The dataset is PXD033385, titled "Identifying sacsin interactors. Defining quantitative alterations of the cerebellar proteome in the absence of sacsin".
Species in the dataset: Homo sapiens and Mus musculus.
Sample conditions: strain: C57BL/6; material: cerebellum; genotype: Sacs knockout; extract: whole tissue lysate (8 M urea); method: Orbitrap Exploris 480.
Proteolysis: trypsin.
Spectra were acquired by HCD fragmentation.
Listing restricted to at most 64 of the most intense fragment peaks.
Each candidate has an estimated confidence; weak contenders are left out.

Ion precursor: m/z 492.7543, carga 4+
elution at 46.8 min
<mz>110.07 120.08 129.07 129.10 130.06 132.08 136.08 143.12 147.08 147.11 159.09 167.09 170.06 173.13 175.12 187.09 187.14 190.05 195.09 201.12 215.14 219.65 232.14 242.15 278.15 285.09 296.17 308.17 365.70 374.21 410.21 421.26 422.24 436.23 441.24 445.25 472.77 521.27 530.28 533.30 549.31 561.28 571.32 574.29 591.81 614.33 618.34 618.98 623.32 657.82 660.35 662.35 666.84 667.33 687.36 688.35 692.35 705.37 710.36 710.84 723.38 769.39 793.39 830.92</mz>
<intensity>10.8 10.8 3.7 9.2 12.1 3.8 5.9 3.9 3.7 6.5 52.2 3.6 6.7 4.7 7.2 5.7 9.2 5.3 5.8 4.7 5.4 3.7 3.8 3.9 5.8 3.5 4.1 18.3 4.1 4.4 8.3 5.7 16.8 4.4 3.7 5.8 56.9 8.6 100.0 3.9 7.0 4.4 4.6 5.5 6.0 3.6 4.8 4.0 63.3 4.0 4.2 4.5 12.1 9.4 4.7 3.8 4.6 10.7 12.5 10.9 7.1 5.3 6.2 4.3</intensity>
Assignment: LGHLQSSWDTLREAAAGR 0.99
Modifications: none
Molecular formula: C84H134N28O27
Calculated monoisotopic mass: 1966.9973 Da
Precursor error: -4.7 ppm
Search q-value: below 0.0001
Source protein: Spectrin beta chain, erythrocytic (Sptb, P15508)
Position in protein: 1551-1568
Taxon: Mus musculus
Labelled peaks: 175.12 -> y1 +R, 232.14 -> y2 +G, 374.21 -> y4 +AA, 445.25 -> y5 +A, 574.29 -> y6 +E, 365.70 -> y7^2 +R, 422.24 -> y8^2 +L, 472.77 -> y9^2 +T, 530.28 -> y10^2 +D, 623.32 -> y11^2 +W, 666.84 -> y12^2 +S, 710.36 -> y13^2 +S, 830.92 -> y15^2 +LQ, 618.98 -> y17^3 +GH, 308.17 -> b3 +LGH, 421.26 -> b4 +L, 549.31 -> b5 +Q, 723.38 -> b7 +SS, 521.27 -> y10-H2O^2, 657.82 -> y12-H2O^2, 618.34 -> b6-H2O, 705.37 -> b7-H2O, 143.12 -> a2, 129.07 -> internal AG, 167.09 -> internal GH-CO, 187.14 -> internal TL-CO, 195.09 -> internal GH, 215.14 -> internal TL, 242.15 -> internal LQ, 436.23 -> internal GHLQ, 110.07 -> imm. H, 159.09 -> imm. W